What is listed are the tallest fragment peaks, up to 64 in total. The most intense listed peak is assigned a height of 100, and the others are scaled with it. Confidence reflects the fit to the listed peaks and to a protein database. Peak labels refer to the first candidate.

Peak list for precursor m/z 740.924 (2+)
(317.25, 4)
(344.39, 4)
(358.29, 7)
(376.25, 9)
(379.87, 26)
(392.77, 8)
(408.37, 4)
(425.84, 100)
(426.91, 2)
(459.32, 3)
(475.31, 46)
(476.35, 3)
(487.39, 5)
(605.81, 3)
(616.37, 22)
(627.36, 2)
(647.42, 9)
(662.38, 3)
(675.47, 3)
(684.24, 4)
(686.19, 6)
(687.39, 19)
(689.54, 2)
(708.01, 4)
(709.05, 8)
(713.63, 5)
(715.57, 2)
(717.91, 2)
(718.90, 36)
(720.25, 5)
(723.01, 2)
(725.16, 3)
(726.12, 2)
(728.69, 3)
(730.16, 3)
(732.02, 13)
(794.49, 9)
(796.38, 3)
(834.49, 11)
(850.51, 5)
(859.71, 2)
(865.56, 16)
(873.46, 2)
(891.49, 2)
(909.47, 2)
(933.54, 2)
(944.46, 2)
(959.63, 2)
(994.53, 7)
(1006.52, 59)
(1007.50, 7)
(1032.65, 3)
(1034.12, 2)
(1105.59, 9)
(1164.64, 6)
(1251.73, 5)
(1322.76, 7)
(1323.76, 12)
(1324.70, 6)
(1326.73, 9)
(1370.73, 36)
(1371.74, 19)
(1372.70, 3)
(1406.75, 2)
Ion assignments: b1 317.25 | y1-H2O 358.29 | y1 376.25 | a3 459.32 | y2 475.31 | y2 13C 476.35 | b3 487.39 | b4 616.37 | y4 647.42 | b5 687.39 | p-H2O^2+ 732.02 | y5 794.49 | b6 834.49 | y6 865.56 | b7-H2O 873.46 | b7 891.49 | y7 994.53 | b8 1006.52 | b8 13C 1007.50 | b9 1105.59 | y9 1164.64
Peptide call: [TMT6plex]-SGLEAFGDVK[TMT6plex]
Certainty: 99%
Competing matches: -
Calculated monoisotopic mass: 1479.8339 Da; Explained intensity: 42%; Bond coverage: 8 of 9; Source protein: Hydroxymethylglutaryl-CoA synthase, cytoplasmic (HMGCS1, Q01581); Protein positions: 296-305; Protein's organism: Homo sapiens; Neutral mass: 1479.833 Da; Peptide ends: one end was not made by the enzyme; Residues the ladder does not order: G2-L3

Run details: Material from Homo sapiens was analysed. The sample: fraction: 5. Digestion enzyme: trypsin. Spectra were recorded on Orbitrap Fusion Lumos using CID fragmentation. The fragment scans are low resolution (about ±0.5 m/z).